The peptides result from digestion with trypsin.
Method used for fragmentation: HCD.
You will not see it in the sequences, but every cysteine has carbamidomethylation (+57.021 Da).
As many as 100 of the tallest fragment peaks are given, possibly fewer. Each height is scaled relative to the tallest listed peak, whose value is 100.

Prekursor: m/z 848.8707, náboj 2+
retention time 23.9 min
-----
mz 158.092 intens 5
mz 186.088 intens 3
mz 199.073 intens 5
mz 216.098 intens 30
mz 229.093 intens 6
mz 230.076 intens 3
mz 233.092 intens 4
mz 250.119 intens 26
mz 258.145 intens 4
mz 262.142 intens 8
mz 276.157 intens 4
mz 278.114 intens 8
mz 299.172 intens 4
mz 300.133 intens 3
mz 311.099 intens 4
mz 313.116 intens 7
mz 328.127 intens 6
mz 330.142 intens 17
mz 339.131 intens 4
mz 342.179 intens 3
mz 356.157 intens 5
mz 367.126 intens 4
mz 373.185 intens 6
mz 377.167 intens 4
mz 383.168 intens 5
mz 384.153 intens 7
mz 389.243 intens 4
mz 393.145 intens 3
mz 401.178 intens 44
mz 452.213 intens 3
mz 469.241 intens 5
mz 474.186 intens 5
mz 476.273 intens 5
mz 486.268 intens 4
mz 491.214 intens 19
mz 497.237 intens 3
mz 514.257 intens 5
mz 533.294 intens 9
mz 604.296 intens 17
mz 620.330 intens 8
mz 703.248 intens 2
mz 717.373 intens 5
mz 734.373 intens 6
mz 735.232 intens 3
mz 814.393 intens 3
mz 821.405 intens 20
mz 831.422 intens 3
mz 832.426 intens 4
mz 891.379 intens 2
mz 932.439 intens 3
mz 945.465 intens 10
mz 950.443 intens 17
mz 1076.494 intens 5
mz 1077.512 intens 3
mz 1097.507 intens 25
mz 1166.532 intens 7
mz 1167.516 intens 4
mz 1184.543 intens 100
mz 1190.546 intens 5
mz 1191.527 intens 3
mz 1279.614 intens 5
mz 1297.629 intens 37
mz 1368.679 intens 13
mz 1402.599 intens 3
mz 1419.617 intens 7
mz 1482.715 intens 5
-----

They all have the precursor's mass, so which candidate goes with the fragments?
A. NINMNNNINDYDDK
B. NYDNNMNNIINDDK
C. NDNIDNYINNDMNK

Selected: B, NYDNNMNNIINDDK. The b and y ions that match come to 3 for A, 12 for B and 1 for C.

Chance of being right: 0.99
Ion assignments: 262.14: y2, 377.17: y3, 491.21: y4, 604.30: y5, 717.37: y6, 831.42: y7, 945.47: y8, 1076.49: y9, 1190.55: y10, 1419.62: y12, 278.11: b2, 393.15: b3, 474.19: y4-NH3, 814.39: y7-NH3, 1402.60: y12-NH3, 735.23: b6-NH3, 250.12: a2, 342.18: int. NNI
Likely interfering peptide: TNNAISFESNSGSLEK [z=2] - 216.10: b2, 276.16: y2, 330.14: b3, 389.24: y3, 401.18: b4, 476.27: y4, 533.29: y5, 620.33: y6, 734.37: y7, 821.41: y8, 950.44: y9, 1097.51: y10, 1184.54: y11, 1297.63: y12, 1482.72: y14